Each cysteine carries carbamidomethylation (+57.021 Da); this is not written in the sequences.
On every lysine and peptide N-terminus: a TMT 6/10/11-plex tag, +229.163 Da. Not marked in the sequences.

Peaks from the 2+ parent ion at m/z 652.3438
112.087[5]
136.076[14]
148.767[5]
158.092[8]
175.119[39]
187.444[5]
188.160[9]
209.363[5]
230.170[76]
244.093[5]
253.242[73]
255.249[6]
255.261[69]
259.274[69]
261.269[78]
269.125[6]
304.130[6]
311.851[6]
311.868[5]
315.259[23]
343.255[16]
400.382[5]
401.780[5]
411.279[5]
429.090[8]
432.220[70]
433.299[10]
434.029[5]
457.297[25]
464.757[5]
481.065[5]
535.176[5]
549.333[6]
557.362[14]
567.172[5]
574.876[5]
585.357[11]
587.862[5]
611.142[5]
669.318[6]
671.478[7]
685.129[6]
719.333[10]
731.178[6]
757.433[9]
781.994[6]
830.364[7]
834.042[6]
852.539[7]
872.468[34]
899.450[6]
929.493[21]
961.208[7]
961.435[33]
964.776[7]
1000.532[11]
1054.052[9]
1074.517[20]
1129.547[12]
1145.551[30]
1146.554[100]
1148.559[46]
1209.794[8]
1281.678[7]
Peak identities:
mz,ion
112.09,Imm-R-NH3
158.09,y1-NH3
175.12,y1
230.17,cleaved tag
244.09,int. ADG
315.26,a1
343.26,b1
432.22,y4
457.30,b2
557.36,a3
585.36,b3
719.33,y7
830.36,y8-NH3
872.47,b6
929.49,b7
961.44,y9
1000.53,b8
Assignment: INQTADGAER
Probability correct: 99%
PTMs: only the fixed ones
Monoisotopic mass: 1302.6731 Da
Matched intensity: 35%
Bonds covered: 7 of 9
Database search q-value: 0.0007
Measured neutral mass: 1302.673 Da

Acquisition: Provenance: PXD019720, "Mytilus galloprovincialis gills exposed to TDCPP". The sample comes from Mytilus galloprovincialis. Conditions of this sample: run type: fraction series; material: gills; mixed conditions: control, solvent control (acetone) and TDCPP 10 µg/L at 7 and 28 days; extract: high pH reversed-phase peptide fraction; fraction: fraction 1. The enzyme used for digestion was trypsin. The mass spectrometer used for acquisition was LTQ Orbitrap Elite.